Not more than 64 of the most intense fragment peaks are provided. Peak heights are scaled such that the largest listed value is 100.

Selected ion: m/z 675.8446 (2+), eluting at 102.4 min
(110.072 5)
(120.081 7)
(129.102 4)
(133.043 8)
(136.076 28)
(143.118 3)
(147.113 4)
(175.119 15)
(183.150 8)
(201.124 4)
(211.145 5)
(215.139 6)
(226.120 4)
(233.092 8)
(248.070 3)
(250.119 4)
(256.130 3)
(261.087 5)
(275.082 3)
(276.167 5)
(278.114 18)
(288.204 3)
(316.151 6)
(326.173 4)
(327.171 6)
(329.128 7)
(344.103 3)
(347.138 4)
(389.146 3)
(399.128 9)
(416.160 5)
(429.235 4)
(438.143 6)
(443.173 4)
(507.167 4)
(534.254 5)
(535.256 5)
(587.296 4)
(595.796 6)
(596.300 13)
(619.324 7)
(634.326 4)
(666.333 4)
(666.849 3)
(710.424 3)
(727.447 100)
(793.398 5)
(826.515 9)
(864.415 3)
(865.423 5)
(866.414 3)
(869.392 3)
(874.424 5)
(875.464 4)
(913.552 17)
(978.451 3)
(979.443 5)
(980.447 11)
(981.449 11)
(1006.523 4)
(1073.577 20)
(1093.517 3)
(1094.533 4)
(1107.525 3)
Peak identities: 175.119: y1; 288.204: y2; 727.447: y6; 826.515: y7; 913.552: y8; 1073.577: y9; 278.114: b2; 438.143: b3; 710.424: y6-NH3; 261.087: b2-NH3; 507.167: b4-H2O; 250.119: a2; 215.139: internal TI; 226.120: internal PQ; 248.070: internal C(+57.02)S; 275.082: internal NC(+57.02); 329.128: internal C(+57.02)SV-H2O; 347.138: internal C(+57.02)SV; 133.043: Imm-C(cam); 136.076: Imm-Y
Possible sequences:
1) YNC(+57.02)SVPQTILR | 0.99
Explained intensity: 54%; Bonds covered: 6 of 10; Species: Homo sapiens; Neutral mass: 1349.675 Da; Order not fixed by the main ion series: Y1-N2, P6-I9

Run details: The analysed material came from Homo sapiens. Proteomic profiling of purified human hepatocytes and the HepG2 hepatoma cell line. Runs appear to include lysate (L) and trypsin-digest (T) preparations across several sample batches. Recorded for this sample: method: Q Exactive, LC-MS/MS. Which fragmentation method? HCD.